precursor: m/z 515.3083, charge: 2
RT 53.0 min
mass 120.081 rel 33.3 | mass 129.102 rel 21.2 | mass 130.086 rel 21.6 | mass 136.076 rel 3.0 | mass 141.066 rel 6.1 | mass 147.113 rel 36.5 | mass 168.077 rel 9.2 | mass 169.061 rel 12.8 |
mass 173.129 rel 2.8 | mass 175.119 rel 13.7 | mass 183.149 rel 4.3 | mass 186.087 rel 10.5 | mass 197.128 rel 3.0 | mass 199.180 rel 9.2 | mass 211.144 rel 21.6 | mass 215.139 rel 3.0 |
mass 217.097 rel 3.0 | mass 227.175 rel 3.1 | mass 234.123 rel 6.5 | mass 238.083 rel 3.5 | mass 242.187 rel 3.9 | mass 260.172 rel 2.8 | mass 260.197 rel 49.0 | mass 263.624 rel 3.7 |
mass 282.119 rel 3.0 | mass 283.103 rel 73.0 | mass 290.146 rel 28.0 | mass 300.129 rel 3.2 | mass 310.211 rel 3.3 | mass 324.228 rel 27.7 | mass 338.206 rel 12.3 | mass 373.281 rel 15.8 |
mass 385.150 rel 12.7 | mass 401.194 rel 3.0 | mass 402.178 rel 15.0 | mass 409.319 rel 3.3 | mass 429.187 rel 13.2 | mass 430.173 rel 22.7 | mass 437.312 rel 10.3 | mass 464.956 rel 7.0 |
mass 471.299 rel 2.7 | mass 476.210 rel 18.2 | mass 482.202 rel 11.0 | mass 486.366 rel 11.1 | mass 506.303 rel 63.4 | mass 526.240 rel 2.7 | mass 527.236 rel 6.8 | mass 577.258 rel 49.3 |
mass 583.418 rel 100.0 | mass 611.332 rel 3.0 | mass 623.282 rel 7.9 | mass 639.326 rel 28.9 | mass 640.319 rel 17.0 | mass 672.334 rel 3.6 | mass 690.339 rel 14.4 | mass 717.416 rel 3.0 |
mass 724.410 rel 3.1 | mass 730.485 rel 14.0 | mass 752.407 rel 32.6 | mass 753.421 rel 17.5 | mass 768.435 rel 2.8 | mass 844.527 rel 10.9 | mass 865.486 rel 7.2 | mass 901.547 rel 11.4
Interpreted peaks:
mz,ion
147.113,y1 +K
260.197,y2 +I
373.281,y3 +I
486.366,y4 +L
583.418,y5 +P
730.485,y6 +F
844.527,y7 +N
901.547,y8 +G
186.087,b2 +QG
300.129,b3 +N
129.102,y1-H2O
130.086,y1-NH3
242.187,y2-H2O
168.077,b2-H2O
169.061,b2-NH3
282.119,b3-H2O
283.103,b3-NH3
429.187,b4-H2O
430.173,b4-NH3
526.240,b5-H2O
639.326,b6-H2O
752.407,b7-H2O
865.486,b8-H2O
506.303,parent-H2O++
183.149,int. PL-CO
199.180,int. LI-CO
211.144,int. PL
227.175,int. LI
324.228,int. PLI
437.312,int. PLII
471.299,int. FPLI
120.081,immonium F
Putative IDs:
#1 QGNFPLIIK [almost certain, 99%]
PTMs: none; Chemical formula: C49H80N12O12; Mass error: +0.2 ppm; Share of listed intensity explained: 70%; Bonds covered: 8 of 8; Protein match: T-cell surface glycoprotein CD4 (CD4, P01730); Taxon: Homo sapiens; Measured neutral mass: 1028.602 Da; Order taken from the database: none

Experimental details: Sample source (organism): Homo sapiens. For these spectra the fragmentation method was HCD.